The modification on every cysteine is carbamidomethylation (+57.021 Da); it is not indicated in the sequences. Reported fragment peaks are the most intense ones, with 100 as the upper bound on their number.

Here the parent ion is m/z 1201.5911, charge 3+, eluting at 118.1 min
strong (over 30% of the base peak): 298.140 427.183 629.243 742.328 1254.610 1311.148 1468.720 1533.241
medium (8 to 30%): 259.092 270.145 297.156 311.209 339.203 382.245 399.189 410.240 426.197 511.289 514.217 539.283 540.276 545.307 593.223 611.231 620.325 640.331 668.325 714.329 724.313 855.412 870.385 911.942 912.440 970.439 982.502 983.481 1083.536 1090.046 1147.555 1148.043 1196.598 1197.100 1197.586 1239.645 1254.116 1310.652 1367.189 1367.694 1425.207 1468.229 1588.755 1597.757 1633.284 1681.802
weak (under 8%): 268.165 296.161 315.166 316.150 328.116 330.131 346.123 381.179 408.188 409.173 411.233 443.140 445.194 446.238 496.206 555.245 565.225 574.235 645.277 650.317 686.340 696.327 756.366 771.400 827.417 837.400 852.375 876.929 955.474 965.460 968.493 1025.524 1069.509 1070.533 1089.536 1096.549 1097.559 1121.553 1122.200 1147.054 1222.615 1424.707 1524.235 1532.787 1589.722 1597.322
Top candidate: AGLPAEESDLIDVDELIAAYYDRTPNPEVAAER [99%]
Modified residues: none
Chemical formula: C157H244N40O57
Precursor mass error: +2.5 ppm
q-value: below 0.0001
Neutral mass: 3601.751 Da
Annotation:
mz,ion
446.24,y(4)
545.31,y(5)
771.40,y(7)
982.50,y(9)
1083.54,y(10)
1239.65,y(11)
620.33,y(11)^2
911.94,y(16)^2
968.49,y(17)^2
1089.54,y(19)^2
1147.05,y(20)^2
1196.60,y(21)^2
1254.12,y(22)^2
1367.19,y(24)^2
1424.71,y(25)^2
1468.23,y(26)^2
339.20,b(4)
410.24,b(5)
539.28,b(6)
668.33,b(7)
870.39,b(9)
983.48,b(10)
1096.55,b(11)
1310.65,b(13)
1311.15,b(24)^2
1222.62,y(11)-17
1524.24,y(27)-17^2
1588.76,y(28)-17^2
650.32,b(7)-18
852.38,b(9)-18
965.46,b(10)-18
311.21,a(4)
382.25,a(5)
511.29,a(6)
640.33,a(7)
955.47,a(10)
268.17,int(GLP)
298.14,int(PAE)
316.15,int(SDL)
328.12,int(EES-18)
330.13,int(AEE)
346.12,int(EES)
427.18,int(PAEE)
445.19,int(ESDL)
514.22,int(PAEES)
629.24,int(PAEESD)
912.44,y(16)^2 iso1
1097.56,b(11) iso1
1147.56,y(20)^2 iso1
1197.10,y(21)^2 iso1
1254.61,y(22)^2 iso1

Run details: Organism: Microbacterium sp. The sample: strain: HG3. The peptides result from digestion with trypsin. Acquired on Q Exactive HF.